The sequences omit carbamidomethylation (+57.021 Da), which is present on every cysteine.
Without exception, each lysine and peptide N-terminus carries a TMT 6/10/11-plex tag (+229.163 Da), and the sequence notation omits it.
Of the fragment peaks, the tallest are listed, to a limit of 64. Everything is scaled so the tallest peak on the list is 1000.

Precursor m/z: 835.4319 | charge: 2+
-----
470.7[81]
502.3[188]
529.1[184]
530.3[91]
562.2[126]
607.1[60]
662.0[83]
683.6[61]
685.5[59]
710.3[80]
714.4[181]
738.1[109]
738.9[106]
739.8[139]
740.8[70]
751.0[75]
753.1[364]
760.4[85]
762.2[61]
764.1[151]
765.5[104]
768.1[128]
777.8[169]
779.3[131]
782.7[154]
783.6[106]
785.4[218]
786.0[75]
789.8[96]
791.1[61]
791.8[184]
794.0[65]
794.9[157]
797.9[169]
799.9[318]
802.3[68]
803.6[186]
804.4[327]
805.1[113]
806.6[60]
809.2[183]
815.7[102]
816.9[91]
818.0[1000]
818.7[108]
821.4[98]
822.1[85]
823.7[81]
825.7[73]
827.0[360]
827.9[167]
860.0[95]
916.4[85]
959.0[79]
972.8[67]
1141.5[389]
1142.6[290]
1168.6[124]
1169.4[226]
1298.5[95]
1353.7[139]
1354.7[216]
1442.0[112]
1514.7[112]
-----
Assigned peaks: 1141.5 is y10 | 1142.6 is y10 iso1 | 502.3 is y4 | 529.1 is b3 | 714.4 is b5 | 1353.7 is y12 | 1168.6 is b9
Peptide: SPDANIPEDEVVR [0.90]
Molecular formula: C68[13C]4H117N18[15N]O26 | Theoretical neutral mass: 1668.8522 Da | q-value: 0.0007 | Protein's organism: Rattus norvegicus | Neutral mass: 1668.849 Da | Stretches of unproven order: P2-D3, A4-N5, I6-D9, E10-R13

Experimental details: The sample analysed here came from Rattus norvegicus. Recorded for this sample: strain: Han Wistar (RjHan:WI); time: 12 weeks on diet; diet: CDAA and CSAA animals mixed in one TMT plex. The peptides come from proteins digested with trypsin. The instrument in this experiment was Orbitrap Fusion Lumos; ions were fragmented by CID. Fragment tolerance: 0.5 m/z.